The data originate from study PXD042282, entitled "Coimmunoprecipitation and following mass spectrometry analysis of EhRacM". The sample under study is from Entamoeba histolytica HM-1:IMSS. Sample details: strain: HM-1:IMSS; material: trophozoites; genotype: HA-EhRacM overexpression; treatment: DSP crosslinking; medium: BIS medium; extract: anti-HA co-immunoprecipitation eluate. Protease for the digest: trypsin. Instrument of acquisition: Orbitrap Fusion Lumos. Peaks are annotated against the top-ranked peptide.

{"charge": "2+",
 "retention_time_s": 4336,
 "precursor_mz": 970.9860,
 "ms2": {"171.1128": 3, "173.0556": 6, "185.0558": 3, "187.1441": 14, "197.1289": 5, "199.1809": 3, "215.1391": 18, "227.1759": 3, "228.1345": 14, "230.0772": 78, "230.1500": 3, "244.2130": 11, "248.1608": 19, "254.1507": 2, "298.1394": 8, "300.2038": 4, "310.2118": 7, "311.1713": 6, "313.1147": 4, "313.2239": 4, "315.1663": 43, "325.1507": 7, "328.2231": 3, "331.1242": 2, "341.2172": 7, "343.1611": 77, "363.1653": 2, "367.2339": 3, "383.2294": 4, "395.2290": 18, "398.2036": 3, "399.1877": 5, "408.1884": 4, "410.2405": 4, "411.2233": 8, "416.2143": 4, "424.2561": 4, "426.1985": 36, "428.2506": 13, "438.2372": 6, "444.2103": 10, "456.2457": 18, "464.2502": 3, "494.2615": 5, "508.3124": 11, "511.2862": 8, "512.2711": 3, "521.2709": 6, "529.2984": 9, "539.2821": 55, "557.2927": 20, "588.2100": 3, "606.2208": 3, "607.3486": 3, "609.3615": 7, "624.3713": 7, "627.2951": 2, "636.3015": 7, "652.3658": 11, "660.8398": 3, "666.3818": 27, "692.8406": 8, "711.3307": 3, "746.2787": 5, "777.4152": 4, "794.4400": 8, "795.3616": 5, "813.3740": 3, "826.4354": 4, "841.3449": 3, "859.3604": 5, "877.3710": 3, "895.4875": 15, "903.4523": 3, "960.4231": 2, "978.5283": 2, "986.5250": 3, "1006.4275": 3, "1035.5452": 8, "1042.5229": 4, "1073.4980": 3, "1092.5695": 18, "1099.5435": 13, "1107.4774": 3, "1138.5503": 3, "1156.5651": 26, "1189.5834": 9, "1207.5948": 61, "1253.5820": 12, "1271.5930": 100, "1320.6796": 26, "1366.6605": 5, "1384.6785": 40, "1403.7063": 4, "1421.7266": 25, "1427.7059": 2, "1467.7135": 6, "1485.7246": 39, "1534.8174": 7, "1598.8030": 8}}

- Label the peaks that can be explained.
  171.1128: internal GL | 173.0556: b2+ | 187.1441: internal LT-CO | 197.1289: internal LT-H2O | 199.1809: internal LL-CO | 215.1391: internal LT | 227.1759: internal LL | 228.1345: internal GGL | 230.0772: b3+ | 230.1500: y2-H2O+ | 248.1608: y2+ | 310.2118: internal LLT-H2O | 315.1663: a4+ | 325.1507: b4-H2O+ | 328.2231: internal LLT | 341.2172: internal GGLL | 343.1611: b4+ | 395.2290: y3+ | 428.2506: a5+ | 438.2372: b5-H2O+ | 456.2457: b5+ | 508.3124: y4+ | 529.2984: a6+ | 539.2821: b6-H2O+ | 557.2927: b6+ | 609.3615: y5+ | 627.2951: y12-H2O++ | 636.3015: y12++ | 652.3658: b7-H2O+ | 660.8398: y13-CH4SO++ | 666.3818: y6+ | 692.8406: y13++ | 777.4152: y7-NH3+ | 794.4400: y7+ | 895.4875: y8+ | 978.5283: y9-CH4SO+ | 1035.5452: y10-CH4SO+ | 1042.5229: y9+ | 1092.5695: y11-CH4SO+ | 1099.5435: y10+ | 1138.5503: y11-H2O+ | 1156.5651: y11+ | 1207.5948: y12-CH4SO+ | 1253.5820: y12-H2O+ | 1271.5930: y12+ | 1320.6796: y13-CH4SO+ | 1366.6605: y13-H2O+ | 1384.6785: y13+ | 1421.7266: y14-CH4SO+ | 1467.7135: y14-H2O+ | 1485.7246: y14+ | 1534.8174: y15-CH4SO+ | 1598.8030: y15+

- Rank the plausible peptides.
  DGGLLTIN(+0.98)GGM(+15.99)TQGTLFTK
How sure: 0.99

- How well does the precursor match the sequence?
  Compared with the calculated m/z (970.9853), the error amounts to +0.7 ppm.

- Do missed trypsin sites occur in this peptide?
  None were missed.

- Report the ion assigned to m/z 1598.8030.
  The ion y15+ accounts for m/z 1598.8030: the last 15 residues (LTINGGMTQGTLFTK), charge 1+.

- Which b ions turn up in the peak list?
  b2, b3, b4, b5 and b6.